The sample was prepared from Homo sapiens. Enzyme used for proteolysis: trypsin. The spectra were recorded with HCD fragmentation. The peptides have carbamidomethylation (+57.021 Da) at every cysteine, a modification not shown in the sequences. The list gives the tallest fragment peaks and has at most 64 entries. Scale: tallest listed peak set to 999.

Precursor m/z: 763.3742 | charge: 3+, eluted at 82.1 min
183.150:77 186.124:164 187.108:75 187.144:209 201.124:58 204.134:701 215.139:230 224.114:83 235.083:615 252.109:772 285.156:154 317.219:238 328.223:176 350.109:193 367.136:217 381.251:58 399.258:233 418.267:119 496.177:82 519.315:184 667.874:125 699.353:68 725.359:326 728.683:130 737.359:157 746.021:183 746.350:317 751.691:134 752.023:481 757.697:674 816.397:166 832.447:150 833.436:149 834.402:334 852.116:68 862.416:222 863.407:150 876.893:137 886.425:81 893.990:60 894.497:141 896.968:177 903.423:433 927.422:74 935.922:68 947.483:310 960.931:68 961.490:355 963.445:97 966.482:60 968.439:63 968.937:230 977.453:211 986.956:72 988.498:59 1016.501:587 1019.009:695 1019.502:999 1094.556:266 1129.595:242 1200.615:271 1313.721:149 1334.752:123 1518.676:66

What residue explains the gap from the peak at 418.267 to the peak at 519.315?
Gap of 101.048 observed, consistent with residue mass 101.048 for threonine (T).

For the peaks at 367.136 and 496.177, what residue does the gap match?
The interval measures 129.041 and matches glutamate (E), residue mass 129.043.

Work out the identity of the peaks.
204.134 y2 +GK, 317.219 y3 +I, 418.267 y4 +T, 519.315 y5 +T, 667.874 y11(2+), 832.447 y14(2+) +SLE, 896.968 y15(2+) +E, 961.490 y16(2+) +E, 1019.009 y17(2+) +D, 725.359 y18(3+) +H, 252.109 b2 +NH, 367.136 b3 +D, 496.177 b4 +E, 935.922 b15(2+), 186.124 y2-18, 187.108 y2-17, 201.124 y4-17(2+), 235.083 b2-17, 350.109 b3-17, 876.893 b14-17(2+), 927.422 b15-17(2+), 977.453 b16-18(2+), 224.114 a2, 757.697 p-17(3+), 187.144 internal LT-28, 215.139 internal LT, 328.223 internal LLT, 1019.502 y17(2+) isotope

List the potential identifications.
NHDEESLECLCRLLTTIGK
Assignment confidence: firm